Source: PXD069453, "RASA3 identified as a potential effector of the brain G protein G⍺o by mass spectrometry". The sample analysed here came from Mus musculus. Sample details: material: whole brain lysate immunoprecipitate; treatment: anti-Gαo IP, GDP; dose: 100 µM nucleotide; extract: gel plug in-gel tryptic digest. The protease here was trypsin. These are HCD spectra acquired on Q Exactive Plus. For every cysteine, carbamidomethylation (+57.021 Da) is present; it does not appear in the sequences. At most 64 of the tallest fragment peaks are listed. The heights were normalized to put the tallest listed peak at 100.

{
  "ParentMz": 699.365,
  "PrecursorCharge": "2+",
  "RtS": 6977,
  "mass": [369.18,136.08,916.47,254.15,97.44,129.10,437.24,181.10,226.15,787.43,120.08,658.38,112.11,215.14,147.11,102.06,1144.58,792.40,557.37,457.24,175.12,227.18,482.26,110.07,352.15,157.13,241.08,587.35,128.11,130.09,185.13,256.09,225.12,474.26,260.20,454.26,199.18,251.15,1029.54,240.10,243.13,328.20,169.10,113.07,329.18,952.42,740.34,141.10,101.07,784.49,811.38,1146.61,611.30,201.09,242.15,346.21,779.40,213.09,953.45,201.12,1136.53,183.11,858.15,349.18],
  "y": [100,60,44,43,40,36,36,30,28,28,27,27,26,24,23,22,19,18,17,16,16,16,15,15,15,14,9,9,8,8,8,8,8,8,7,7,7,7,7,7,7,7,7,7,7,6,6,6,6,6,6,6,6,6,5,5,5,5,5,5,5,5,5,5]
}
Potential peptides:
- (+26.02)-LNDLEEALQQAK, probability 85%
- another sequence or form, probability 15%
Explained intensity: 60%; Backbone bonds with an ion: 9 of 11; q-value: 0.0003; Source protein: Keratin, type II cytoskeletal 2 epidermal (KRT2, P35908); Neutral mass: 1396.715 Da; Order not fixed by the main ion series: L1-N2, Q10-A11
Fragment annotation:
m/z 101.07: Q immonium
m/z 102.06: E immonium
m/z 112.11: a(1)+
m/z 129.10: y(1)-H2O+
m/z 130.09: y(1)-NH3+
m/z 147.11: y(1)+
m/z 157.13: internal AL-CO
m/z 185.13: internal AL
m/z 201.09: internal EA
m/z 201.12: y(2)-NH3+
m/z 215.14: internal LE-CO
m/z 225.12: internal LE-H2O
m/z 226.15: a(2)+
m/z 242.15: internal LQ
m/z 243.13: internal LE
m/z 254.15: b(2)+
m/z 328.20: y(3)-H2O+
m/z 329.18: y(3)-NH3+
m/z 346.21: y(3)+
m/z 352.15: b(3)-NH3+
m/z 369.18: b(3)+
m/z 454.26: a(4)+
m/z 457.24: y(4)-NH3+
m/z 474.26: y(4)+
m/z 482.26: b(4)+
m/z 587.35: y(5)+
m/z 611.30: b(5)+
m/z 658.38: y(6)+
m/z 740.34: b(6)+
m/z 787.43: y(7)+
m/z 811.38: b(7)+
m/z 916.47: y(8)+
m/z 1029.54: y(9)+
m/z 1144.58: y(10)+